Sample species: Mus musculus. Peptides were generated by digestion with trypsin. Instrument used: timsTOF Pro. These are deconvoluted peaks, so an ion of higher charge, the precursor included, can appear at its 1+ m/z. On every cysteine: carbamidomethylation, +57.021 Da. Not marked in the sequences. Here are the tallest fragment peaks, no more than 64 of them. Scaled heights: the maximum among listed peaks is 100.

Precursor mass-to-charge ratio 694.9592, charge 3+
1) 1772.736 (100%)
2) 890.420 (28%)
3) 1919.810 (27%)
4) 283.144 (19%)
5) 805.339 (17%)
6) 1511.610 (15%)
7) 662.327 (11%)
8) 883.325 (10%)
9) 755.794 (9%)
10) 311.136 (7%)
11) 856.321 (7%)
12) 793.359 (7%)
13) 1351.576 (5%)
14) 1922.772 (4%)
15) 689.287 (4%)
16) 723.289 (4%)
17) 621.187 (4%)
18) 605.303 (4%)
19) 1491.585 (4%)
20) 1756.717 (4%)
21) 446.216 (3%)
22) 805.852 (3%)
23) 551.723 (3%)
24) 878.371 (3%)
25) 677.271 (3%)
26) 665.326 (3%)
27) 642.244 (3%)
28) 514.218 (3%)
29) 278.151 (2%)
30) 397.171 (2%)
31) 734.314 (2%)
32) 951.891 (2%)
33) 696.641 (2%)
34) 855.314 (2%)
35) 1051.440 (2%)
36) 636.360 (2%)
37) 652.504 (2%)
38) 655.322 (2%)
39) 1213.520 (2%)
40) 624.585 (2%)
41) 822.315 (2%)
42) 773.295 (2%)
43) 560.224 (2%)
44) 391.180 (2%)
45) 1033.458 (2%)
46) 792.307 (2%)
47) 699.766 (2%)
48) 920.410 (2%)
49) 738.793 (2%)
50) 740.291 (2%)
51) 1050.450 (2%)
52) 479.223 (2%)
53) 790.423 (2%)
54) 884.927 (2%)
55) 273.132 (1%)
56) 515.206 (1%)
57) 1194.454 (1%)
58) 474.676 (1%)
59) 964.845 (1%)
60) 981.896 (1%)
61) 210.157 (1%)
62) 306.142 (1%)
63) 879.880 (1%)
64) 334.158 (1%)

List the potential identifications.
YFYVCHYCPMGNNVMK, 0.99

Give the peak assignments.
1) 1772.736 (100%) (y14)
2) 890.420 (28%) (y8)
3) 1919.810 (27%) (y15)
4) 283.144 (19%) (a2)
5) 805.339 (17%) (y13²⁺)
6) 1511.610 (15%) (unassigned)
7) 662.327 (11%) (y6)
8) 883.325 (10%) (unassigned)
9) 755.794 (9%) (y12²⁺)
10) 311.136 (7%) (b2)
11) 856.321 (7%) (unassigned)
12) 793.359 (7%) (y7)
13) 1351.576 (5%) (unassigned)
14) 1922.772 (4%) (unassigned)
15) 689.287 (4%) (p-NH3³⁺)
16) 723.289 (4%) (unassigned)
17) 621.187 (4%) (internal CHYC)
18) 605.303 (4%) (y5)
19) 1491.585 (4%) (unassigned)
20) 1756.717 (4%) (unassigned)
21) 446.216 (3%) (a3)
22) 805.852 (3%) (unassigned)
23) 551.723 (3%) (unassigned)
24) 878.371 (3%) (y14-NH3²⁺)
25) 677.271 (3%) (unassigned)
26) 665.326 (3%) (unassigned)
27) 642.244 (3%) (unassigned)
28) 514.218 (3%) (unassigned)
29) 278.151 (2%) (y2)
30) 397.171 (2%) (unassigned)
31) 734.314 (2%) (unassigned)
32) 951.891 (2%) (y15-NH3²⁺)
33) 696.641 (2%) (unassigned)
34) 855.314 (2%) (unassigned)
35) 1051.440 (2%) (unassigned)
36) 636.360 (2%) (unassigned)
37) 652.504 (2%) (unassigned)
38) 655.322 (2%) (unassigned)
39) 1213.520 (2%) (y10)
40) 624.585 (2%) (unassigned)
41) 822.315 (2%) (unassigned)
42) 773.295 (2%) (unassigned)
43) 560.224 (2%) (internal YVCH)
44) 391.180 (2%) (unassigned)
45) 1033.458 (2%) (unassigned)
46) 792.307 (2%) (unassigned)
47) 699.766 (2%) (unassigned)
48) 920.410 (2%) (unassigned)
49) 738.793 (2%) (unassigned)
50) 740.291 (2%) (unassigned)
51) 1050.450 (2%) (y9)
52) 479.223 (2%) (unassigned)
53) 790.423 (2%) (unassigned)
54) 884.927 (2%) (unassigned)
55) 273.132 (1%) (unassigned)
56) 515.206 (1%) (unassigned)
57) 1194.454 (1%) (unassigned)
58) 474.676 (1%) (unassigned)
59) 964.845 (1%) (unassigned)
60) 981.896 (1%) (unassigned)
61) 210.157 (1%) (unassigned)
62) 306.142 (1%) (unassigned)
63) 879.880 (1%) (unassigned)
64) 334.158 (1%) (unassigned)

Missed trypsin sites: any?
There are none.

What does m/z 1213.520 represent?
The signal at m/z 1213.520 corresponds to y10, namely the last 10 residues (YCPMGNNVMK), charge 1+.

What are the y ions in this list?
y2, y5, y6, y7, y8, y9, y10, y12, y13, y14 and y15.